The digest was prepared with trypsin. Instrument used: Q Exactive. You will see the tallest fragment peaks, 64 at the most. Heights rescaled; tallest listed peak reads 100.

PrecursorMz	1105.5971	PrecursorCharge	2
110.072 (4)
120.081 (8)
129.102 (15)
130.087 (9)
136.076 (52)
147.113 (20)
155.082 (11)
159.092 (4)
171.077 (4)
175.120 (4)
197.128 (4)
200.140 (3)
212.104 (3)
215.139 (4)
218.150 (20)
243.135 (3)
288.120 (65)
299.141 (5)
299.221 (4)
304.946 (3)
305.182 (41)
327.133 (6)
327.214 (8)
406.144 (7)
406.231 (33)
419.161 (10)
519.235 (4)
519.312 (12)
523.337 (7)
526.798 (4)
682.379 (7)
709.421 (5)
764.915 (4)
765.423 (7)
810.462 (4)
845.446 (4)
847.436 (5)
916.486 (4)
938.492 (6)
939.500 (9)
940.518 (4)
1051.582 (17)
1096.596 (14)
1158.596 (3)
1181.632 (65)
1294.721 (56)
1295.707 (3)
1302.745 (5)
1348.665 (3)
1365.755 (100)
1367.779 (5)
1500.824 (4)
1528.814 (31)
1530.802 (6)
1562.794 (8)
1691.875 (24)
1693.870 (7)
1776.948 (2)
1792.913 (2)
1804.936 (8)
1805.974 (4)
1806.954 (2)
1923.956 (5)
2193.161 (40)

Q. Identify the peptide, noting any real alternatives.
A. RGIPVWTEIELAYYLTSAK
Estimated probability: 99%
Alternatives: nothing close

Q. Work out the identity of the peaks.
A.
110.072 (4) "?"
120.081 (8) "?"
129.102 (15) "y1-H2O"
130.087 (9) "y1-NH3"
136.076 (52) "Y immonium"
147.113 (20) "y1"
155.082 (11) "?"
159.092 (4) "W immonium"
171.077 (4) "?"
175.120 (4) "?"
197.128 (4) "internal-PV"
200.140 (3) "y2-H2O"
212.104 (3) "?"
215.139 (4) "internal-LT"
218.150 (20) "y2"
243.135 (3) "internal-EI"
288.120 (65) "?"
299.141 (5) "internal-YY-CO"
299.221 (4) "a3"
304.946 (3) "?"
305.182 (41) "y3"
327.133 (6) "internal-YY"
327.214 (8) "b3"
406.144 (7) "?"
406.231 (33) "y4"
419.161 (10) "?"
519.235 (4) "?"
519.312 (12) "y5"
523.337 (7) "b5"
526.798 (4) "b9 2+"
682.379 (7) "y6"
709.421 (5) "b6"
764.915 (4) "b13 2+"
765.423 (7) "b13 2+ isotope"
810.462 (4) "b7"
845.446 (4) "y7"
847.436 (5) "?"
916.486 (4) "y8"
938.492 (6) "?"
939.500 (9) "b8"
940.518 (4) "?"
1051.582 (17) "?"
1096.596 (14) "precursor-H2O 2+"
1158.596 (3) "y10"
1181.632 (65) "b10"
1294.721 (56) "b11"
1295.707 (3) "?"
1302.745 (5) "?"
1348.665 (3) "?"
1365.755 (100) "b12"
1367.779 (5) "?"
1500.824 (4) "a13"
1528.814 (31) "b13"
1530.802 (6) "?"
1562.794 (8) "?"
1691.875 (24) "b14"
1693.870 (7) "?"
1776.948 (2) "?"
1792.913 (2) "?"
1804.936 (8) "?"
1805.974 (4) "?"
1806.954 (2) "?"
1923.956 (5) "?"
2193.161 (40) "?"

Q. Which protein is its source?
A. UDP-N-acetylmuramoylalanine--D-glutamate ligase (murD, Q03522), residues 96 to 114.